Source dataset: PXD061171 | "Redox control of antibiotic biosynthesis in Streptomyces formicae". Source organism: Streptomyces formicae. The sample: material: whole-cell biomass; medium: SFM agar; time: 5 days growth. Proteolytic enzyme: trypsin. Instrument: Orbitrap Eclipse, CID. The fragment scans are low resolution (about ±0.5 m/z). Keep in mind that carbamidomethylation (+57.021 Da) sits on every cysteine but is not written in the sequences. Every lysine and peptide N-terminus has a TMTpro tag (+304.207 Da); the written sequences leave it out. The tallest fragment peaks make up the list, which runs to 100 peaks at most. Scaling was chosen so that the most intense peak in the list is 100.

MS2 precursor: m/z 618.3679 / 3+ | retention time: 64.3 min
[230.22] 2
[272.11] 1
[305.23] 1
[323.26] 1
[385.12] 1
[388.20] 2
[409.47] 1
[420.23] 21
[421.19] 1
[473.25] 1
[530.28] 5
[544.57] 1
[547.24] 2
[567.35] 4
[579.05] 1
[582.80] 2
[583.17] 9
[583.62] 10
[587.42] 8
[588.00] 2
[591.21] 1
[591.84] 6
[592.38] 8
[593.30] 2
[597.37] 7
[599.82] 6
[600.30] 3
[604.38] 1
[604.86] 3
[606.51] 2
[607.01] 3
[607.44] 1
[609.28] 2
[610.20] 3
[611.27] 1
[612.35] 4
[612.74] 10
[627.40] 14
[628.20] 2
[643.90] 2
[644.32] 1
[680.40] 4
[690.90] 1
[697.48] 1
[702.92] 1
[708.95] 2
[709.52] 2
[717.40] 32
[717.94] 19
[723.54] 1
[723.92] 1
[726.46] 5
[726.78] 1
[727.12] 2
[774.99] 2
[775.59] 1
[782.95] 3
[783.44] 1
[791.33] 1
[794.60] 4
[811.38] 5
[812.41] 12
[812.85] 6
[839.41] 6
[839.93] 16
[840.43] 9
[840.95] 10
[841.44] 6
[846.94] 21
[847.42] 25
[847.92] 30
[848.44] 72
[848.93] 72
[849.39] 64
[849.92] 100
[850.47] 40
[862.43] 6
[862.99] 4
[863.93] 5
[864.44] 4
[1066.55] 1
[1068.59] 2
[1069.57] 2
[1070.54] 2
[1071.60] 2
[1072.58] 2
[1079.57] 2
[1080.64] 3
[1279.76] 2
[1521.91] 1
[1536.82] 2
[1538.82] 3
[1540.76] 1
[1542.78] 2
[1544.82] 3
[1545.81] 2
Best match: DFLNKPGALNR
Probability correct: 99%
Formula: C71[13C]14H139N19[15N]4O22
Precursor error: +0.1 ppm
Matched intensity: 16%
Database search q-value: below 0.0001
Protein's organism: Streptomyces formicae
Neutral mass: 1852.082 Da
Residues whose order the peaks leave open: P6-A8
Fragment matches: b1 (420.23) | b1 iso1 (421.19) | b2 (567.35) | y8^2 (587.42) | b5-H2O^2 (604.86) | precursor-H2O^3 (612.74) | y6 (627.40) | y6 iso1 (628.20) | b3 (680.40) | y10^2 (717.40) | b8^2 (726.46) | b9^2 (782.95) | b4 (794.60) | b10^2 (839.93)